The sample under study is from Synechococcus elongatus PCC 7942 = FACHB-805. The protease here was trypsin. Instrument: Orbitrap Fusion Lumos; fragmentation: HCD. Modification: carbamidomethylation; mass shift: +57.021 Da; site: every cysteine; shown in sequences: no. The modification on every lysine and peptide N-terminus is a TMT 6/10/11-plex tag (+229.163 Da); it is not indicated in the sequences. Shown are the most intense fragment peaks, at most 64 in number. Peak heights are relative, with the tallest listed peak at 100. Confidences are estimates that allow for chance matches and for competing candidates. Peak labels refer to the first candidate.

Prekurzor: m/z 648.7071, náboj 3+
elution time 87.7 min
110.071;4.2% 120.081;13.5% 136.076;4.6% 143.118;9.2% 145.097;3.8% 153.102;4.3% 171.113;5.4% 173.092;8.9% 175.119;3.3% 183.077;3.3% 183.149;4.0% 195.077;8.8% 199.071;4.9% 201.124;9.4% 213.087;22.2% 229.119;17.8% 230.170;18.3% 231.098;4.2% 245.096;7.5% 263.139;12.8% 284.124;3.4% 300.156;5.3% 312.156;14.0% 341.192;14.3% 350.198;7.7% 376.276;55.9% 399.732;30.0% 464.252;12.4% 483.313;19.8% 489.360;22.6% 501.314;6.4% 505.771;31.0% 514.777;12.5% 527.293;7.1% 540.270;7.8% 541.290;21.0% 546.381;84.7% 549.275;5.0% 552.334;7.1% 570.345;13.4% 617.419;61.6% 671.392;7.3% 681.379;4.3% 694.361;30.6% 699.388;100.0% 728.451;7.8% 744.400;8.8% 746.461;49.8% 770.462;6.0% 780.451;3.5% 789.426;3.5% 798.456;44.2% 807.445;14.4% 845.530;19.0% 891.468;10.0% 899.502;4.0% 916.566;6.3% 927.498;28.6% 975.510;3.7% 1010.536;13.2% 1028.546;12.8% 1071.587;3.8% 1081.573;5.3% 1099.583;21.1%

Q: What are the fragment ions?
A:
376.276 y1
489.360 y2
546.381 y3
617.419 y4
746.461 y5
845.530 y6
916.566 y7
483.313 b3
570.345 b4
699.388 b5
798.456 b6
927.498 b7
1028.546 b8
1099.583 b9
728.451 y5-H2O
552.334 b4-H2O
681.379 b5-H2O
780.451 b6-H2O
1010.536 b8-H2O
1081.573 b9-H2O
671.392 a5
770.462 a6
899.502 a7
1071.587 a9
143.118 internal AV-CO
145.097 internal TA-CO
171.113 internal AV
173.092 internal TA
201.124 internal EV-CO
213.087 internal ET-H2O
229.119 internal EV
231.098 internal ET
300.156 internal AVE
230.170 whole tag

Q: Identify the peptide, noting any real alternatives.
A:
1. GPVSEVETAVEAGLK (prob. 0.99)
Likely also present: TTFDLPM[Oxidation]FGADLVGGR (3+), giving y1 175.119, y5 501.314, b4 694.361, y8 744.400, b5 807.445, y9 891.468